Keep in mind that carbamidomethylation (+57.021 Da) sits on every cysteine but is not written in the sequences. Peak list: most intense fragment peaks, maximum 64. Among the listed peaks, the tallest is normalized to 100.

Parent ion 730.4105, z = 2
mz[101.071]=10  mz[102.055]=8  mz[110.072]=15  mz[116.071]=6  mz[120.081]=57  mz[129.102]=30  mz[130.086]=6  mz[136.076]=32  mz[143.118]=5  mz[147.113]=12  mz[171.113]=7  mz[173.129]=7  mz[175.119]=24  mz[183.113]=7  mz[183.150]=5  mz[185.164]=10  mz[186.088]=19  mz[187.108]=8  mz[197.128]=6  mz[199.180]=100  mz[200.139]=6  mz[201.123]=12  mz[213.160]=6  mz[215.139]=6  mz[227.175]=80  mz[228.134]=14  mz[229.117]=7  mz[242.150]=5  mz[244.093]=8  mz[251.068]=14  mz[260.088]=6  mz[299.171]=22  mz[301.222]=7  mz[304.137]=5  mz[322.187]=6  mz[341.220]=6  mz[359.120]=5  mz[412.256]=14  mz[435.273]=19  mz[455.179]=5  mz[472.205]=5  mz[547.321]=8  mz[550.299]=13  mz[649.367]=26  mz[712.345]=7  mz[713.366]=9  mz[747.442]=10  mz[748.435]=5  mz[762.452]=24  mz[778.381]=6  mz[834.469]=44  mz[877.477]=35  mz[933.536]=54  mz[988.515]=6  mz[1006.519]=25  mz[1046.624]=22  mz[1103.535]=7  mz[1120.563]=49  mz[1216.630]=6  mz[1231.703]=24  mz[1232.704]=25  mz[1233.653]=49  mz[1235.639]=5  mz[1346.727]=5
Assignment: ILLNEDIVDLFR (prob. 99%)
Elemental formula: C67H110N16O20 | Mass error: -1.2 ppm | Explained intensity: 56% | Bonds covered: 11 of 11 | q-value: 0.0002 | Neutral mass: 1458.806 Da | Stretches of unproven order: none
Peak labels: 175.119: y1, 322.187: y2, 435.273: y3, 550.299: y4, 649.367: y5, 762.452: y6, 877.477: y7, 1006.519: y8, 1120.563: y9, 1233.653: y10, 1346.727: y11, 227.175: b2, 988.515: y8-H2O, 1103.535: y9-NH3, 1216.630: y10-NH3, 199.180: a2, 185.164: internal IV-CO, 200.139: internal LN-CO, 201.123: internal DI-CO, 213.160: internal IV, 228.134: internal LN, 229.117: internal DI, 244.093: internal NE, 341.220: internal LLN, 359.120: internal NED, 472.205: internal LNED, 102.055: imm. E, 120.081: imm. F
Looks chimeric with: LIGQIVSSITASLR, 2+, precursor 729.44. Ions: 412.256: b4, 547.321: y5, 834.469: y8, 933.536: y9, 1046.624: y10, 1231.703: y12

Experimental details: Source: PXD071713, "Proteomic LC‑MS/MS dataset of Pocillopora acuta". Sample source (organism): Pocillopora acuta. Experimental condition: material: whole larvae (pool of 10); time: planula larva. Digestion was done with trypsin. Which instrument and fragmentation? Q Exactive HF and HCD.